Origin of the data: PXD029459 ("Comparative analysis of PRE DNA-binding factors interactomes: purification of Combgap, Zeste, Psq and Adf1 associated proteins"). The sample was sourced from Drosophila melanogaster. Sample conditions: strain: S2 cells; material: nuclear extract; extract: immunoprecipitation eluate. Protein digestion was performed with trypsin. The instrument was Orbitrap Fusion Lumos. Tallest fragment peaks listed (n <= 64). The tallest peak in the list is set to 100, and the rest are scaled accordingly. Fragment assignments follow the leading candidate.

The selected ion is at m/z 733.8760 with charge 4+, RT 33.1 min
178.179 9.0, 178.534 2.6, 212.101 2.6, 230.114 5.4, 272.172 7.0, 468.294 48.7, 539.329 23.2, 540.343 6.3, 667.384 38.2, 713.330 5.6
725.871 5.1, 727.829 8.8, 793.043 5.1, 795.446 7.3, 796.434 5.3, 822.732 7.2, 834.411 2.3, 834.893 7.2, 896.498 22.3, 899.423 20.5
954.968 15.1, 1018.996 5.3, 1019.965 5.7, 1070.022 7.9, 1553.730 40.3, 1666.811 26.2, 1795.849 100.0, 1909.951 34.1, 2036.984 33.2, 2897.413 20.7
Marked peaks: y2 = 272.172; y4 = 468.294; y5 = 539.329; y6 = 667.384; y7 = 795.446; y8 = 896.498; b12++ = 727.829; b13 = 1553.730; b14 = 1666.811; b15 = 1795.849; b16++ = 954.968; b17 = 2036.984; b17++ = 1018.996; internal QT-H2O = 212.101; internal QT = 230.114
Ranked matches:
  KYPQSEPETEHQVIEIQTQQAPVPR (prob. 90%)
Molecular formula: C128H202N36O43; Calculated mass: 2931.4726 Da; Explained intensity: 73%; Bonds covered: 11 of 24; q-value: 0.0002; Order taken from the database: K1-Q12, P22-V23, P24-R25